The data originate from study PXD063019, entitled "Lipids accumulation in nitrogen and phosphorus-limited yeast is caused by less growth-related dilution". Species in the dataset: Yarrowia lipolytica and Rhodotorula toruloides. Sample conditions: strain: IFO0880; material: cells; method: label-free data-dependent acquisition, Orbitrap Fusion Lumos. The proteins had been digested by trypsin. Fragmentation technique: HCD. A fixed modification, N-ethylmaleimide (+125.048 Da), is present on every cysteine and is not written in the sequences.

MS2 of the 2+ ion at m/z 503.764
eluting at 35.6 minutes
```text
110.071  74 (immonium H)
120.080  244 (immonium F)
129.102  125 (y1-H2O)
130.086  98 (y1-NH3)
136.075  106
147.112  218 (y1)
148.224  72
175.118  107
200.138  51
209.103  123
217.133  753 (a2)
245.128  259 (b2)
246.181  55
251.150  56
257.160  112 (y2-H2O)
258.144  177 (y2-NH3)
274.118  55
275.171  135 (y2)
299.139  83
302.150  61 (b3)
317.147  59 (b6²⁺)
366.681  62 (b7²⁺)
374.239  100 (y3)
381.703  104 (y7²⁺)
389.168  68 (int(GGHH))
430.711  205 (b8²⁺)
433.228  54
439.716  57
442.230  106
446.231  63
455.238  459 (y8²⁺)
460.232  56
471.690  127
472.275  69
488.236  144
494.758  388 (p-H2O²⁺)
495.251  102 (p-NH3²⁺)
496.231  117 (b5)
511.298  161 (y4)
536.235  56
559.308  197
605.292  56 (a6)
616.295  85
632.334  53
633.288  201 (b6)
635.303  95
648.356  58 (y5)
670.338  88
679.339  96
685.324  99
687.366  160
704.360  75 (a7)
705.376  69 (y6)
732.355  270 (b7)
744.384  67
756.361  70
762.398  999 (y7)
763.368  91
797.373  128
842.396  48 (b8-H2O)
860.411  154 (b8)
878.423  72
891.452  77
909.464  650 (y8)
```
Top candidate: PFGGHHVQK (99%)
PTMs: none
Chemical formula: C46H67N15O11
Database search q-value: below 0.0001
Observed mass: 1005.513 Da